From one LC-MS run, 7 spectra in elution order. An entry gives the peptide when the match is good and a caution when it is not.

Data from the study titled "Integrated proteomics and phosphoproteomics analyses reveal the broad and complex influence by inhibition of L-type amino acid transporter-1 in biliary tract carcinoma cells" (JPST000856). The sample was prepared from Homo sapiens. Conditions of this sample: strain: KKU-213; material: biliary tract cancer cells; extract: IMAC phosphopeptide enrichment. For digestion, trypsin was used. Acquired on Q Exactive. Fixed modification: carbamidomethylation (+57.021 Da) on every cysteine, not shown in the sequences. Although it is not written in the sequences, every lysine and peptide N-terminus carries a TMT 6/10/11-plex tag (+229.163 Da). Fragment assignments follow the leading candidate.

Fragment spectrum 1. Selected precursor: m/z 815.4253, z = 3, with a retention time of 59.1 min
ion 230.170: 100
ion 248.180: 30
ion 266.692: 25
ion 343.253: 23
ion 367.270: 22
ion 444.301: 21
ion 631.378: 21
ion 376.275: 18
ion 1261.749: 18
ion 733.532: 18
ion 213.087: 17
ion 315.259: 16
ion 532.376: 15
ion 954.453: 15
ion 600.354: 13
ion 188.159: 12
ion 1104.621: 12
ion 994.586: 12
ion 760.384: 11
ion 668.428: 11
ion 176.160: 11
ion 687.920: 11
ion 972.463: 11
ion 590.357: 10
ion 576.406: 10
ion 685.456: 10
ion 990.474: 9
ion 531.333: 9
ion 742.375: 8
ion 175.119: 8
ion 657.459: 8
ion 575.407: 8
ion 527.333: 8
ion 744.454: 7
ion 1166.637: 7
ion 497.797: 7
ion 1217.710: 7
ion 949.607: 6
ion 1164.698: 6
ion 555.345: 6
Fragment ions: 376.28 = y1+ +K, 733.53 = y2+ +K, 367.27 = y2++, 949.61 = y4+ +TD, 1164.70 = y6+ +SQ, 1261.75 = y7+ +P, 631.38 = y7++, 687.92 = y8++ +L, 343.25 = b1+ +L, 444.30 = b2+ +T, 531.33 = b3+ +S, 600.35 = b4-H3PO4+, 760.38 = b5-H3PO4+, 972.46 = b7-H3PO4+, 315.26 = a1+, 230.17 = whole tag
Candidates:
1. LTSS(+79.97)CPDLPSQTDKK 0.95
Mass error: -4.0 ppm
Cleavages seen: 9 of 14
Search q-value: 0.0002
Protein match: Syntaxin-17 (STX17, P56962)
Protein's organism: Homo sapiens

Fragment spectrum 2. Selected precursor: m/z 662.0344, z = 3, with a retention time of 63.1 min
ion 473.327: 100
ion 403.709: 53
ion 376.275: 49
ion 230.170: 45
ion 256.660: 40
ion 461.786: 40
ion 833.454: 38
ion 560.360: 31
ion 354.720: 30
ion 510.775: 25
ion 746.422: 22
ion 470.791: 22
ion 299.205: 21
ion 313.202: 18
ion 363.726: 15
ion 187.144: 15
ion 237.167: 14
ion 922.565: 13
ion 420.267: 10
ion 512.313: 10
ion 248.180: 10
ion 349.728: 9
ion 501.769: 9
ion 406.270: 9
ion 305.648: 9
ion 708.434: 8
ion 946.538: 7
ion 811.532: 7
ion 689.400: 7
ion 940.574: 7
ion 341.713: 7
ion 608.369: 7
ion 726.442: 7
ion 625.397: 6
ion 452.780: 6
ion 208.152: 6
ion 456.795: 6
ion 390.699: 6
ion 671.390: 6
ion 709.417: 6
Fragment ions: 376.28 = y1+ +K, 473.33 = y2+ +P, 237.17 = y2++, 560.36 = y3+ +S, 689.40 = y4+ +E, 746.42 = y5+ +G, 833.45 = y6+ +S, 946.54 = y7+ +I, 305.65 = b3++ +RGS(+79.97), 671.39 = y4-H2O+, 512.31 = b3-H3PO4+, 256.66 = b3-H3PO4++, 625.40 = b4-H3PO4+, 313.20 = b4-H3PO4++, 726.44 = b5-H3PO4+, 363.73 = b5-H3PO4++, 403.71 = b5-H2O++, 420.27 = b6-H3PO4++, 940.57 = b7-H3PO4+, 470.79 = b7-H3PO4++, 510.78 = b7-H2O++, 230.17 = whole tag
Candidates:
1. RGS(+79.97)LTLTISGESPK 0.99
Mass error: +0.3 ppm
Cleavages seen: 8 of 13
Protein match: Protein FAM83H (FAM83H, Q6ZRV2)
Protein's organism: Homo sapiens

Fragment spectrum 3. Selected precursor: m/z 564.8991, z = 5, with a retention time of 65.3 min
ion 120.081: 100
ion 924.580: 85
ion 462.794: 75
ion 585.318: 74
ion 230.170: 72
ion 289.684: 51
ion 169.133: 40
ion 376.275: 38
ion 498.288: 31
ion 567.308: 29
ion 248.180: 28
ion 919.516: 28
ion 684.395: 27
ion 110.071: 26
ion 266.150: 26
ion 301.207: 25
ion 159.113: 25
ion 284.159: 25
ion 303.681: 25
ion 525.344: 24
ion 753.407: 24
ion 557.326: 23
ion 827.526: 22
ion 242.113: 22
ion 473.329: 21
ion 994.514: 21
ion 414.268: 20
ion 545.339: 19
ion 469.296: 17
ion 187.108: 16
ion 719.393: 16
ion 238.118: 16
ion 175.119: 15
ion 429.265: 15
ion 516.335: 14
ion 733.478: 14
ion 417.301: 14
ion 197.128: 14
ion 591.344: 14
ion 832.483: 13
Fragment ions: 175.12 = y1+ +R, 827.53 = y5+, 414.27 = y5++, 924.58 = y6+ +P, 462.79 = y6++, 591.34 = y8++ +QE, 684.40 = y10++ +SV, 301.21 = b1+ +A, 429.27 = b2+ +Q, 498.29 = b3-H3PO4+, 585.32 = b4-H3PO4+, 753.41 = b6-H3PO4+, 159.11 = internal VS-CO, 169.13 = internal PV-CO, 187.11 = internal VS, 197.13 = internal PV, 266.15 = internal PVS-H2O, 284.16 = internal PVS, 120.08 = imm F, 230.17 = whole tag
Candidates:
1. AQS(+79.97)SPASATFPVSVQEPPTKPR 0.50
2. AQSS(+79.97)PASATFPVSVQEPPTKPR 0.40
The doubt is over which residue is modified.
Protein match: Histone deacetylase 4 (HDAC4, P56524)
Protein's organism: Homo sapiens

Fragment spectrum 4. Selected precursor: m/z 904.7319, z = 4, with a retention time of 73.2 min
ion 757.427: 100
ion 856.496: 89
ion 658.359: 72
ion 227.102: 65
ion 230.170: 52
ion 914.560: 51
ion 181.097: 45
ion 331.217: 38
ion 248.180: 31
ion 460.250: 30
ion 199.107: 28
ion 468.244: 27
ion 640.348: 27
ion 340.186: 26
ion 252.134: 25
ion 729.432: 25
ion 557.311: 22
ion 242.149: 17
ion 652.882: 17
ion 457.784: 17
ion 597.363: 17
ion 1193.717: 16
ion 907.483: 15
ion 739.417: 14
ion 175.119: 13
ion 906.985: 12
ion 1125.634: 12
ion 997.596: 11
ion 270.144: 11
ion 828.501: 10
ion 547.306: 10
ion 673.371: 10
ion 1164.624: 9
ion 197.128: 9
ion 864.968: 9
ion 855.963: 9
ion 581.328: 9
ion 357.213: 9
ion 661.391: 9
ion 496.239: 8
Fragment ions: 175.12 = y1+ +R, 460.25 = y4+ +PTS, 914.56 = y6+ +PK, 457.78 = y6++, 331.22 = b1+ +T, 557.31 = b3+ +PE, 658.36 = b4+ +T, 757.43 = b5+ +V, 856.50 = b6+ +V, 1125.63 = b9+ +PTA, 997.60 = y7-H3PO4+, 1193.72 = y9-H3PO4+, 597.36 = y9-H3PO4++, 661.39 = y10-H3PO4++, 906.99 = y15-H3PO4++, 640.35 = b4-H2O+, 739.42 = b5-H2O+, 729.43 = a5+, 828.50 = a6+, 181.10 = internal PT-H2O, 197.13 = internal VP, 199.11 = internal PT, 227.10 = internal PE, 242.15 = internal LQ, 252.13 = internal PTA-H2O, 270.14 = internal PTA, 340.19 = internal PEL, 468.24 = internal PELQ, 496.24 = internal PTAPE, 581.33 = internal PELQI, 230.17 = whole tag, 907.48 = y15-H3PO4++ iso1
Candidates:
1. TPETVVPTAPELQISTSTDQPVT(+79.97)PKPTSR 0.90
Mass error: +3.7 ppm
Cleavages seen: 9 of 28
Protein match: Mediator of DNA damage checkpoint protein 1 (MDC1, Q14676)
Protein's organism: Homo sapiens

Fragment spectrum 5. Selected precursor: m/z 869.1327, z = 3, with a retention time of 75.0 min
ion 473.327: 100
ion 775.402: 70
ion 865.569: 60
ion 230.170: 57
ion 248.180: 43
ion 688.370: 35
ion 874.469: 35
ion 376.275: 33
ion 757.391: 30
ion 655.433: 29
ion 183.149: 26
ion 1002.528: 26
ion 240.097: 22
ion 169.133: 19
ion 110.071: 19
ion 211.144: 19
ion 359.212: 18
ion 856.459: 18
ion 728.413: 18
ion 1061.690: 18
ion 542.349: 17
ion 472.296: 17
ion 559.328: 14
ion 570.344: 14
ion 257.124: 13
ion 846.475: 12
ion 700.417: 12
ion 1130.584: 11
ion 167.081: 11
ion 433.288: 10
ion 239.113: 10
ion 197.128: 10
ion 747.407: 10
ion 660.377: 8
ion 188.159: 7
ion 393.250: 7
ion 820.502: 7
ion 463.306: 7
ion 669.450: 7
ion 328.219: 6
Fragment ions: 376.28 = y1+ +K, 473.33 = y2+ +P, 359.21 = b1+ +E, 472.30 = b2+ +L, 559.33 = b3+ +S, 688.37 = b4+ +E, 775.40 = b5+ +S, 874.47 = b6+ +V, 1002.53 = b7+ +Q, 1130.58 = b8+ +Q, 542.35 = y3-H3PO4+, 655.43 = y4-H3PO4+, 328.22 = y4-H3PO4++, 865.57 = y6-H3PO4+, 433.29 = y6-H3PO4++, 1061.69 = y8-H3PO4+, 757.39 = b5-H2O+, 856.46 = b6-H2O+, 660.38 = a4+, 747.41 = a5+, 846.48 = a6+, 169.13 = internal PV-CO, 183.15 = internal PL-CO, 197.13 = internal PV, 211.14 = internal PL, 257.12 = internal QQ, 230.17 = whole tag
Candidates:
1. ELSESVQQQSTPVPLIS(+79.97)PK 0.99
Mass error: -2.1 ppm
Cleavages seen: 10 of 18
Protein match: MYND-type zinc finger-containing chromatin reader ZMYND8 (ZMYND8, Q9ULU4)
Protein's organism: Homo sapiens

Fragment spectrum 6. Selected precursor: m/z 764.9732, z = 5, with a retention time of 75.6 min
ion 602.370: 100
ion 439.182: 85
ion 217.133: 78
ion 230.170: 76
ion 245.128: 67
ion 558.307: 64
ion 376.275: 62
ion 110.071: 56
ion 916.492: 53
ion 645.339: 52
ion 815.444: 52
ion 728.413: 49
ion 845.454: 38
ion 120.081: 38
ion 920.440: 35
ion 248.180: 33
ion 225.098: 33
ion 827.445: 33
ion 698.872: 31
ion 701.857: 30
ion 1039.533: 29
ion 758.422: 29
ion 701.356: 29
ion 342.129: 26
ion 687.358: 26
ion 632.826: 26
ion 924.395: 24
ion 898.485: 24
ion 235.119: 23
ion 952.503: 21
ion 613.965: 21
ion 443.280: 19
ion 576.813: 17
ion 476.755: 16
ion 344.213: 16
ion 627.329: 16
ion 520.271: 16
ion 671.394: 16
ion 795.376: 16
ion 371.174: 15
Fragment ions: 376.28 = y1+ +K, 602.37 = y3+ +PE, 344.21 = b1+ +N, 443.28 = b2+ +V, 558.31 = b3+ +D, 645.34 = b4+ +S, 758.42 = b5+ +L, 845.45 = b6+ +S, 916.49 = b7+ +A, 632.83 = b10++ +PHN, 701.36 = b11++ +H, 920.44 = b15++, 613.97 = b15+++, 671.39 = y4-H3PO4+, 728.41 = y5-H3PO4+, 815.44 = y6-H3PO4+, 952.50 = y7-H3PO4+, 476.76 = y7-H3PO4++, 1039.53 = y8-H3PO4+, 520.27 = y8-H3PO4++, 576.81 = y9-H3PO4++, 698.87 = y11-H3PO4++, 627.33 = b4-H2O+, 827.45 = b6-H2O+, 898.49 = b7-H2O+, 217.13 = internal PF-CO, 225.10 = internal SH, 235.12 = internal PH, 245.13 = internal PF, 342.13 = internal PED, 439.18 = internal PPED, 110.07 = imm H, 120.08 = imm F, 230.17 = whole tag, 701.86 = b11++ iso1
Candidates:
1. NVDSLSAPHNHPPEDPFGSVPFISHSGS(+79.97)PEK 0.99
Mass error: -0.1 ppm
Cleavages seen: 12 of 30
Protein match: BMP-2-inducible protein kinase (BMP2K, Q9NSY1)
Protein's organism: Homo sapiens

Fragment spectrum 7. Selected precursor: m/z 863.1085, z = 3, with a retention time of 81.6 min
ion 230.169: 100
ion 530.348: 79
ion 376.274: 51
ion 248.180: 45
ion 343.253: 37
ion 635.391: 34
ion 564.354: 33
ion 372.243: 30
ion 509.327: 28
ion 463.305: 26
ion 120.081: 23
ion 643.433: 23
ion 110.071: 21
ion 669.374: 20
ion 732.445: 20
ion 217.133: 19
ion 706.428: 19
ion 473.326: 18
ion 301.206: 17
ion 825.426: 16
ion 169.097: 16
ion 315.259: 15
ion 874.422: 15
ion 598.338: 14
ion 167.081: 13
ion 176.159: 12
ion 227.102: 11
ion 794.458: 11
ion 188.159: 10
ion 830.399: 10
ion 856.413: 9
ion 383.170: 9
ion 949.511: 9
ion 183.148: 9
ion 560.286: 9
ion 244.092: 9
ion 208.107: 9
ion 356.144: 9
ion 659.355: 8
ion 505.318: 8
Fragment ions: 376.27 = y1+ +K, 463.31 = y2+ +S, 564.35 = y3+ +T, 635.39 = y4+ +A, 706.43 = y5+ +A, 949.51 = y7+ +DQ, 343.25 = b1+ +L, 509.33 = b3-H3PO4+, 794.46 = b6-H3PO4+, 874.42 = b6-H2O+, 315.26 = a1+, 120.08 = imm F, 230.17 = whole tag
Candidates:
1. LPS(+79.97)PTSPFSSLSQDQAATSK 0.80
2. LPSPTS(+79.97)PFSSLSQDQAATSK 0.05
The doubt is over which residue is modified.
Protein match: LIM domain only protein 7 (LMO7, Q8WWI1)
Protein's organism: Homo sapiens